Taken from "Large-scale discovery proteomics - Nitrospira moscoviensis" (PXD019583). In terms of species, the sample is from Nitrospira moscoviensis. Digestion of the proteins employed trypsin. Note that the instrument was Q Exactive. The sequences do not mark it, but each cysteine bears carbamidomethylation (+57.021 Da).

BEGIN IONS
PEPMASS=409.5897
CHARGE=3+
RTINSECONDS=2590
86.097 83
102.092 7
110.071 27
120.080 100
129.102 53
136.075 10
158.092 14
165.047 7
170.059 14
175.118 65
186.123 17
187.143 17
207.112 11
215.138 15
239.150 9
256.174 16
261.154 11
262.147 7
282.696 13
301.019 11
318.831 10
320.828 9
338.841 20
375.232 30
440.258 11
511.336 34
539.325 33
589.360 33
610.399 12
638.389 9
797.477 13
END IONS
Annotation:
mz,ion
175.118,y1
262.147,y2
375.232,y3
589.360,y5
256.174,b2
440.258,b4
539.325,b5
638.389,b6
158.092,y1-NH3
239.150,b2-NH3
120.080,b2-NH3 2+
610.399,a6
187.143,int(TI-CO)
215.138,int(TI)
86.097,L/I immonium
Likeliest peptide: VRPSVVTILSR (confident, 99%)
Modifications: none; Molecular formula: C54H99N17O15; Theoretical neutral mass: 1225.7507 Da; Precursor mass error: -2.8 ppm; Intensity explained: 63%; Bonds covered: 7 of 10; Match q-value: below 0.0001; Protein's organism: Nitrospira moscoviensis; Measured neutral mass: 1225.747 Da; Order taken from the database: V1-R2, P3-S4, T7-I8